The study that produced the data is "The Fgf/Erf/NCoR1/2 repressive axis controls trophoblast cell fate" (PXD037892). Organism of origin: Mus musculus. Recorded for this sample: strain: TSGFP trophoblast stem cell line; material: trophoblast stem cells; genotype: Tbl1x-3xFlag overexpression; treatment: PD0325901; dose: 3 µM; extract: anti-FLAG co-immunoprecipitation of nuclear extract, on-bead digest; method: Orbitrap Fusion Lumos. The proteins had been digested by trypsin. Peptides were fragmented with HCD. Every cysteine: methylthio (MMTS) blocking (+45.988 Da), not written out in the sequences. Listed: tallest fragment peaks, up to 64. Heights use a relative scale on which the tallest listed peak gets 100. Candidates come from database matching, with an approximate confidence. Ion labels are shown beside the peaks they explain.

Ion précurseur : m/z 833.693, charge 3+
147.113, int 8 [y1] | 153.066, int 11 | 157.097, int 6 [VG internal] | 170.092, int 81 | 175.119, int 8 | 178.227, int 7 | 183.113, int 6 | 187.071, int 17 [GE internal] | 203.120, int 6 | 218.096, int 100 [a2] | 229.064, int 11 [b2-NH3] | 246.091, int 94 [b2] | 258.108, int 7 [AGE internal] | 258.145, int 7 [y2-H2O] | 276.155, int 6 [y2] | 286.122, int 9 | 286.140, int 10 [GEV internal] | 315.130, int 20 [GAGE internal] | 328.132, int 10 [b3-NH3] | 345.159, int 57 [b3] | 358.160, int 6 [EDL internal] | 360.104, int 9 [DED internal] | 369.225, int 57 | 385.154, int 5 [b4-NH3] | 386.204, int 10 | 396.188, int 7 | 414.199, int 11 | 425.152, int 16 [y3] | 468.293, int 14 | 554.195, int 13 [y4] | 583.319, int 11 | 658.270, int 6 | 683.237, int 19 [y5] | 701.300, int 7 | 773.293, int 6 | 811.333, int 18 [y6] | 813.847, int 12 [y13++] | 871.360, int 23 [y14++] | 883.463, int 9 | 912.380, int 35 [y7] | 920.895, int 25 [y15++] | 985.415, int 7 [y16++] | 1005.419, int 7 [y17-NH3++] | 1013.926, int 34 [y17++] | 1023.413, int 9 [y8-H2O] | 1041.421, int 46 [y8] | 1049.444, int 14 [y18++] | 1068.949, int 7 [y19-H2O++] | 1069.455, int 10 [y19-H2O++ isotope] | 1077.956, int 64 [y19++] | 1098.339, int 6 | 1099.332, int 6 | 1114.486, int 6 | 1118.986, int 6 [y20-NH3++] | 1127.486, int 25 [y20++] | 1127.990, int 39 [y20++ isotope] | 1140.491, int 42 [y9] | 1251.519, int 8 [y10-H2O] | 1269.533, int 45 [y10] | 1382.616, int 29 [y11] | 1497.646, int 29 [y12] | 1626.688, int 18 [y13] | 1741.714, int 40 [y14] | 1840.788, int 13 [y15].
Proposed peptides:
- NMVGAGEVDEDLEVETKEECEK: firm
Modified residues: only the fixed ones
Formula: C100H163N25O43S3
Explained intensity: 78%
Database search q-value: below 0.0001
Protein match: Splicing factor 45 (Rbm17, Q8JZX4)
Position in protein: 315-336
Observed mass: 2498.057 Da